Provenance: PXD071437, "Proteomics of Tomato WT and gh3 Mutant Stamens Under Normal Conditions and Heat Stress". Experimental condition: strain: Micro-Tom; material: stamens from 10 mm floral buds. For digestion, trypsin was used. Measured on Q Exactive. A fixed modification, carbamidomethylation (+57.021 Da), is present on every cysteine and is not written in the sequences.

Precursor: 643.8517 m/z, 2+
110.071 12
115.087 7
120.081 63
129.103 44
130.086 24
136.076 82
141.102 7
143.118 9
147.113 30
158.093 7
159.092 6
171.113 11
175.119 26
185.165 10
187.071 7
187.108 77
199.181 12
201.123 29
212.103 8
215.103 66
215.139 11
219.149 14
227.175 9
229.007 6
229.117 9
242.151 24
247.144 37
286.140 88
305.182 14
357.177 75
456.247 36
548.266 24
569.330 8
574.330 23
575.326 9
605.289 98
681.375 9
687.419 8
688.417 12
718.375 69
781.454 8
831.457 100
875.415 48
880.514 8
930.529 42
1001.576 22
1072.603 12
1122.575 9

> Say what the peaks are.
y1-H2O: 129.103
y1-NH3: 130.086
internal-VA-CO: 143.118
y1: 147.113
internal-VA: 171.113
internal-GE: 187.071
a2: 187.108
internal-IL-CO: 199.181
b2: 215.103
internal-IL: 227.175
internal-VAA: 242.151
b3: 286.140
y3: 305.182
b4: 357.177
b5: 456.247
y6: 548.266
b6: 569.330
y7: 605.289
y8: 718.375
y9: 831.457
y10: 930.529
y12: 1072.603
b13-H2O: 1122.575

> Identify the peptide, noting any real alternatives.
DVAAVILGGGEGTK (99%)

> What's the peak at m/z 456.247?
The ion b5 gives the peak at m/z 456.247; it corresponds to the first 5 residues (DVAAV), charge 1+.

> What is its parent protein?
Glucose-1-phosphate adenylyltransferase (AgpL1, Q15I66), residues 91 to 104 (not unique: other genes encoding it, 1).